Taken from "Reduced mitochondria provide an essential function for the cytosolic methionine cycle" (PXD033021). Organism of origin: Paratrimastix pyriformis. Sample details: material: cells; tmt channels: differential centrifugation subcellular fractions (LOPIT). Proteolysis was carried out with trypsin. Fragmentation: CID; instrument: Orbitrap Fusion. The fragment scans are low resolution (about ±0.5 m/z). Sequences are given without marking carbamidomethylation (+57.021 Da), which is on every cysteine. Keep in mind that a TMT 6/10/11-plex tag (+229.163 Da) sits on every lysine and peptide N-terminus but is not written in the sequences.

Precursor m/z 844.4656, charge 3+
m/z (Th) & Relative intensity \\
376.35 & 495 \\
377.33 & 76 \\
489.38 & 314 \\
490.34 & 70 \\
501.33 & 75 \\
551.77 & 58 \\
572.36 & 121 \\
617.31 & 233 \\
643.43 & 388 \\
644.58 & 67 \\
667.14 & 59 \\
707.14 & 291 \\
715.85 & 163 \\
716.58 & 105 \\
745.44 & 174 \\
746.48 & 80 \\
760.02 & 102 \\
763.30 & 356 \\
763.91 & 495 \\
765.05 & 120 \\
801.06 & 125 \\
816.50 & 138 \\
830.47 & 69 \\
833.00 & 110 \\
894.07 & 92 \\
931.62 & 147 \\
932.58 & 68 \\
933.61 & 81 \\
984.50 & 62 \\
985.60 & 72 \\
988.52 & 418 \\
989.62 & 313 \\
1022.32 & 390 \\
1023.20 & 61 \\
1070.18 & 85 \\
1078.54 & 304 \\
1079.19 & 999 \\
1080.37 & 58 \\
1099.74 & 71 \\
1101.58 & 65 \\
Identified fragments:
  376.35 y1
  489.38 y2
  617.31 y3
  745.44 y4
  816.50 y5
  931.62 y6
  988.52 y7
  1101.58 y8
  501.33 b3
  572.36 b4
  643.43 b5
  984.50 b8
  715.85 b12²⁺
  801.06 b14²⁺
  894.07 b16²⁺
  1022.32 b18²⁺
  1078.54 b19²⁺
  707.14 b12-H2O²⁺
  377.33 y1 isotope
  490.34 y2 isotope
  644.58 b5 isotope
  746.48 y4 isotope
  932.58 y6 isotope
  989.62 y7 isotope
Putative peptide: SALAAPMLDTETLGDAQQLK, very strong
Modified residues: only the fixed ones | Molecular formula: C104[13C]8H189N25[15N]2O36S | Calculated monoisotopic mass: 2530.3718 Da | Mass error: +1.2 ppm | Explained intensity: 62% | Cleavages seen: 12 of 19 | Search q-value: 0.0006 | From protein: Alpha-actinin A (PAPYR_10900, A0ABQ8U4V7) | Protein positions: 1214-1233 | Peptide ends: one end was not made by the enzyme | Order not shown by the fragments: S1-L3, P6-L8, D9-T12